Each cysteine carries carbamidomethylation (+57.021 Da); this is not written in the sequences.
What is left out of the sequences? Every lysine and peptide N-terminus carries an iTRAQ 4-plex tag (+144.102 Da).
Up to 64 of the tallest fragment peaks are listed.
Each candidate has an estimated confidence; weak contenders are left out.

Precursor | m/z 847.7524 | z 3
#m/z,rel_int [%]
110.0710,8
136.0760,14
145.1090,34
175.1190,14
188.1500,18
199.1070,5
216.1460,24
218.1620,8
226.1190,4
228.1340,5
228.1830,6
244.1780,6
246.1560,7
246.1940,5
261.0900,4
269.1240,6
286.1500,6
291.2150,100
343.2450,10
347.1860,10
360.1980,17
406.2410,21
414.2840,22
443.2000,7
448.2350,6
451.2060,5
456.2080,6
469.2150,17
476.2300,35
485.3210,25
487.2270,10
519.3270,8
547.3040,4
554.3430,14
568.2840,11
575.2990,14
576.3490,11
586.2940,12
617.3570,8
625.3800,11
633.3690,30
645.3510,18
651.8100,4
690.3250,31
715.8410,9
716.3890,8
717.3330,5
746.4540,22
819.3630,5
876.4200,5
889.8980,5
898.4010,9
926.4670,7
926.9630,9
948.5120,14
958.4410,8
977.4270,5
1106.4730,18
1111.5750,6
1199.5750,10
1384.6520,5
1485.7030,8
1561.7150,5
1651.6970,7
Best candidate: AMEVDERPTEQYSDIGGLDK [99%]
Theoretical neutral mass: 2540.2308 Da
Precursor mass error: +1.8 ppm
Explained intensity: 59%
Bond coverage: 15 of 19
Species: Mus musculus
Neutral mass: 2540.235 Da
Fragment ions: 136.08 Y immonium; 145.11 intact tag; 188.15 a1; 199.11 int(PT); 216.15 b1; 228.13 int(IGG); 261.09 int(ME); 286.15 int(ER); 291.22 y1; 347.19 b2; 406.24 y2; 448.24 a3; 456.21 int(PTEQ); 476.23 b3; 519.33 y3; 547.30 a4; 575.30 b4; 576.35 y4; 633.37 y5; 651.81 b10++; 690.33 b5; 715.84 b11++; 746.45 y6; 819.36 b6; 898.40 b14++; 926.47 y15++; 926.96 y15++ 13C; 948.51 y8; 958.44 b7-NH3; 1111.58 y9

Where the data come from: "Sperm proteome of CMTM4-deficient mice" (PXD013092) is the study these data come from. Material from Mus musculus was analysed. The sample: material: sperm; itraq mix: Cmtm4 knockout and wild type. The peptides result from digestion with trypsin. Instrument of acquisition: Q Exactive.